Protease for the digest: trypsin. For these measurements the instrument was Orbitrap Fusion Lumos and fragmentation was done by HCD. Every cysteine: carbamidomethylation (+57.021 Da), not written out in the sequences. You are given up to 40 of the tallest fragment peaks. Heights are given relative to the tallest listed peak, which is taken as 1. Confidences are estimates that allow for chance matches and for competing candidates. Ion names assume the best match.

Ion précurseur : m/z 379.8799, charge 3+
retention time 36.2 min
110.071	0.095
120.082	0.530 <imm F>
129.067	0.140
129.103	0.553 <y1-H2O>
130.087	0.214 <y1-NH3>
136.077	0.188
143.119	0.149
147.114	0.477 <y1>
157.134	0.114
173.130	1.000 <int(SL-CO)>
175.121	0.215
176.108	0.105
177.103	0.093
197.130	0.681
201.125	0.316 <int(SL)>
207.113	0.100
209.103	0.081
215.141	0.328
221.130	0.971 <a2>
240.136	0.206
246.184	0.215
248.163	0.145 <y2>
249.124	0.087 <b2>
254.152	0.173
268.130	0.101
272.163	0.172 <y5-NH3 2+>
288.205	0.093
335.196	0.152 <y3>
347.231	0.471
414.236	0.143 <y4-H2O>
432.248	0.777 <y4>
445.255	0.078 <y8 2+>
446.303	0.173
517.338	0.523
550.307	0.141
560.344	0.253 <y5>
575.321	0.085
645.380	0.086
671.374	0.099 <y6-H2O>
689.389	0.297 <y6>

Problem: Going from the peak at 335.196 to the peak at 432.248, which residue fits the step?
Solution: Here the gap is 97.052, a match for proline (P) with its residue mass of 97.053.

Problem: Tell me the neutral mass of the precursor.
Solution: Multiplying (m/z − 1.00728) by 3 gives a neutral mass of 1136.618 Da.

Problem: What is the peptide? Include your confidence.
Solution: TFSLEKPSTK
Assignment confidence: near certain

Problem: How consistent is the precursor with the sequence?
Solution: Error +8.9 ppm vs. calculated m/z 379.8765.

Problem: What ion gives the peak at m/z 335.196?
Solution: At m/z 335.196: y3, corresponding to the last 3 residues (STK), charge 1+.

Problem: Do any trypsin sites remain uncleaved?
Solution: Missed sites: 0.